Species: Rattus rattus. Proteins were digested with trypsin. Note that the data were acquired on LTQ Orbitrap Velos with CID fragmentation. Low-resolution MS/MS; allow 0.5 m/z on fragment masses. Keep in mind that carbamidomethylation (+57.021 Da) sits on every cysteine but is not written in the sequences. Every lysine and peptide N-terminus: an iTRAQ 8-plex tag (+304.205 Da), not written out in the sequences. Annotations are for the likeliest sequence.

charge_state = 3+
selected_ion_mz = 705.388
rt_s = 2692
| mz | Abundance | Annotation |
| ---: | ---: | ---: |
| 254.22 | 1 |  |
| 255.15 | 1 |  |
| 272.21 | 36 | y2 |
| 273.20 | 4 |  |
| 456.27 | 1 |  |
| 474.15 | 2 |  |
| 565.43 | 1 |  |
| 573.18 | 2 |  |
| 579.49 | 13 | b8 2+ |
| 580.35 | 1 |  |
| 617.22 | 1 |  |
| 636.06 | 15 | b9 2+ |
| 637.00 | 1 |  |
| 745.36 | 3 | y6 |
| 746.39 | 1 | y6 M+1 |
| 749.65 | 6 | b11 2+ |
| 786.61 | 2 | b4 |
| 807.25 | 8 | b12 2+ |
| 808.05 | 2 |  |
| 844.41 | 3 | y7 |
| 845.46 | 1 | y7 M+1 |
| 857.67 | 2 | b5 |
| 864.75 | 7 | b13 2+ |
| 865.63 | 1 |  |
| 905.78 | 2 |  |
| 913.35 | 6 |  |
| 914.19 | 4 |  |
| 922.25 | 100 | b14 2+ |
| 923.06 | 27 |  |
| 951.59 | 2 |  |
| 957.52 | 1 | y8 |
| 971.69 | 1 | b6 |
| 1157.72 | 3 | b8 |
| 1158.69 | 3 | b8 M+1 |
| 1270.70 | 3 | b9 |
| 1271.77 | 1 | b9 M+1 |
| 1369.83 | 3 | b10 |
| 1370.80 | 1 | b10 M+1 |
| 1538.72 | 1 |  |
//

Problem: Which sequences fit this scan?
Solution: VRILANGEIVQDDDPR
Confidence: confident, 99%

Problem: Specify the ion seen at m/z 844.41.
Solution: m/z 844.41: y7, the last 7 residues (VQDDDPR), charge 1+.

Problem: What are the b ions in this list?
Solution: b4, b5, b6, b8, b9, b10, b11, b12, b13 and b14.

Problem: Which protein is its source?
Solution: Similar to RIKEN cDNA 2010107G23 (Predicted), isoform CRA_a (Fam241b, F7EPJ6, Rattus norvegicus), residues 2 to 17.